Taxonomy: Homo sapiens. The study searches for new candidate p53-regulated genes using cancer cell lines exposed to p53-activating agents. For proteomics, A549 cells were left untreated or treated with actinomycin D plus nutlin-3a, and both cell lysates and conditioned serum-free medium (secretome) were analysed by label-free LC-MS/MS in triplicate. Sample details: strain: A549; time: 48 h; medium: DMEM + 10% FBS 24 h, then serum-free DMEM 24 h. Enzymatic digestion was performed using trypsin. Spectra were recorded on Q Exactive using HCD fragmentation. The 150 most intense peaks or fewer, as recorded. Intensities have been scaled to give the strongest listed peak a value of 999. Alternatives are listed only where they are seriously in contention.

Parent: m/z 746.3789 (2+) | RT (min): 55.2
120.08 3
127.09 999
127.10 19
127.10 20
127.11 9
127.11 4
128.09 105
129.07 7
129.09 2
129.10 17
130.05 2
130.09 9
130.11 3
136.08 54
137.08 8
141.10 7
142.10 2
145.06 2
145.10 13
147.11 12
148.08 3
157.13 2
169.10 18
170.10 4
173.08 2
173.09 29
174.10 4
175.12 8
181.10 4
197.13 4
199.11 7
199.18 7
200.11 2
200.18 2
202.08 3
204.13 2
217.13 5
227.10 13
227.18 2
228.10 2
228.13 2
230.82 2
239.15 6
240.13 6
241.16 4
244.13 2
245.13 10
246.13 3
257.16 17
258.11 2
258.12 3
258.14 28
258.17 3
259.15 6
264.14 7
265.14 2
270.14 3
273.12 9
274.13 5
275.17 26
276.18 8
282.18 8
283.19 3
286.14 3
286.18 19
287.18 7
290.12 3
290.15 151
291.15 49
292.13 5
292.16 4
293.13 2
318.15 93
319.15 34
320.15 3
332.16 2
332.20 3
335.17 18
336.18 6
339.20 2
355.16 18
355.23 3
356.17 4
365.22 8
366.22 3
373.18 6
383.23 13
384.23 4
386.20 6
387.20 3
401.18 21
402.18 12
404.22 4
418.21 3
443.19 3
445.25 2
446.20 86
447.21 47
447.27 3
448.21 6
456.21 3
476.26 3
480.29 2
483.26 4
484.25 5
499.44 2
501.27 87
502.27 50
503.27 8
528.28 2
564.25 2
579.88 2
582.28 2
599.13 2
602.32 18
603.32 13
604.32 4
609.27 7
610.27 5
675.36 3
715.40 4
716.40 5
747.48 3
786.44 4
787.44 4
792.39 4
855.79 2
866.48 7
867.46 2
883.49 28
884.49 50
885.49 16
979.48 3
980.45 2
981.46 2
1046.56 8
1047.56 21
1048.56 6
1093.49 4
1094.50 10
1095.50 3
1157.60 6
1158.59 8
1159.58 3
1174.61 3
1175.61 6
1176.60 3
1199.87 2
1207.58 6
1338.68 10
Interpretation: (+57.02)-PYQYPALTPEQK 0.75
Precursor neutral mass: 1490.743 Da
Matched peaks: 147.11: y(1), 275.17: y(2), 404.22: y(3), 501.27: y(4), 602.32: y(5), 715.40: y(6), 786.44: y(7), 883.49: y(8), 1046.56: y(9), 1174.61: y(10), 318.15: b(2), 446.20: b(3), 609.27: b(4), 129.10: y(1)-H2O, 130.09: y(1)-NH3, 257.16: y(2)-H2O, 258.14: y(2)-NH3, 386.20: y(3)-H2O, 483.26: y(4)-H2O, 127.09: a(1), 290.15: a(2), 418.21: a(3), 141.10: internal PA-CO, 169.10: internal PA, 181.10: internal TP-H2O, 199.11: internal TP, 227.10: internal PE, 258.11: internal EQ, 264.14: internal YQ-CO, 282.18: internal PAL, 286.18: internal ALT, 292.13: internal YQ, 332.16: internal YPA, 355.16: internal PEQ, 383.23: internal PALT, 445.25: internal YPAL, 456.21: internal TPEQ, 480.29: internal PALTP, 136.08: imm Y, 130.11: y(1)-H2O isotope, 137.08: imm Y isotope, 142.10: internal PA-CO isotope, 170.10: internal PA isotope, 200.11: internal TP isotope, 228.10: internal PE isotope, 259.15: y(2)-NH3 isotope, 265.14: internal YQ-CO isotope, 276.18: y(2) isotope, 283.19: internal PAL isotope, 287.18: internal ALT isotope, 291.15: a(2) isotope, 292.16: a(2) 2nd isotope, 293.13: internal YQ isotope, 319.15: b(2) isotope, 320.15: b(2) 2nd isotope, 356.17: internal PEQ isotope, 384.23: internal PALT isotope, 387.20: y(3)-H2O isotope, 447.21: b(3) isotope, 448.21: b(3) 2nd isotope, 502.27: y(4) isotope, 503.27: y(4) 2nd isotope, 603.32: y(5) isotope, 604.32: y(5) 2nd isotope, 610.27: b(4) isotope, 787.44: y(7) isotope